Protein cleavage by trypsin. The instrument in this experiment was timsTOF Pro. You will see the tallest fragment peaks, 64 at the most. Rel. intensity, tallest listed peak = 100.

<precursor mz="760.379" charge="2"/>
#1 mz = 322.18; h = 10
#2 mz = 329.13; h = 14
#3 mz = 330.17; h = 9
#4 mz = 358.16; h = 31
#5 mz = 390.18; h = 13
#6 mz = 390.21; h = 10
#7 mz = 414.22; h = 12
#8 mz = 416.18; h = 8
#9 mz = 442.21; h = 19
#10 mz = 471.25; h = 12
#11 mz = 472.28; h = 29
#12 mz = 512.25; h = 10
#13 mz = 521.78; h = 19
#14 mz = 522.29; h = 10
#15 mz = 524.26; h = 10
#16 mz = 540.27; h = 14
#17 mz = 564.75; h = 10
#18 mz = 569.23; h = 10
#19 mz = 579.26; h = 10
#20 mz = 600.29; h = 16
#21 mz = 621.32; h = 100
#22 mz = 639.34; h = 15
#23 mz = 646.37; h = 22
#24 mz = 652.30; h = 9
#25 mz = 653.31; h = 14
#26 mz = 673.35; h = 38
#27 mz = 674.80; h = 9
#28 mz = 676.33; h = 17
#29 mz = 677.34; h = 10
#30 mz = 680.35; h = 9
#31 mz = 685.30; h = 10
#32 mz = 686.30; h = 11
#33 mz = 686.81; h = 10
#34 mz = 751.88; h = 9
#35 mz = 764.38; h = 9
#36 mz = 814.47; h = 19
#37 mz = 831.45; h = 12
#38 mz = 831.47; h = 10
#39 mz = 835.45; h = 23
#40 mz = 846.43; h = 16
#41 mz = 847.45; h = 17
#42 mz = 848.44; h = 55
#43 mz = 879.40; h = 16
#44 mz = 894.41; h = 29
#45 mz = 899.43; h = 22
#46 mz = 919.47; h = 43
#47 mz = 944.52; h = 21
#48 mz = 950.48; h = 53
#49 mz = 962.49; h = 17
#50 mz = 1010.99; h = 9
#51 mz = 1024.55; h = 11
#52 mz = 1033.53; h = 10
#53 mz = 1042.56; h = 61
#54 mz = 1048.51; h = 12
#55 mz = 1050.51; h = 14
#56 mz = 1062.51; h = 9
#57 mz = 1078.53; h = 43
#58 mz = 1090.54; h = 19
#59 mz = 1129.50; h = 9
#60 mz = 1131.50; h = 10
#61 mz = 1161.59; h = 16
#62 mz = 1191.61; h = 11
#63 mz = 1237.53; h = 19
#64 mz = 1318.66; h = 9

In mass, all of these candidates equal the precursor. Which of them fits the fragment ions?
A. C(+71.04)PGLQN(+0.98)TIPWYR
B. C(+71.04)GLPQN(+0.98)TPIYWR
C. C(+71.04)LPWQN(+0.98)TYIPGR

C(+71.04)PGLQN(+0.98)TIPWYR, listed as A. Count the b and y ions that match: 11 for A, 7 for B and 1 for C.

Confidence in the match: firm
Peak labels: y3 at 524.26 | y4 at 621.32 | y6 at 835.45 | y7 at 950.48 | y8 at 1078.53 | y9 at 1191.61 | y11^2 at 673.35 | b3 at 329.13 | b4 at 442.21 | b6 at 685.30 | b8 at 899.43 | int. N(+0.98)TI at 330.17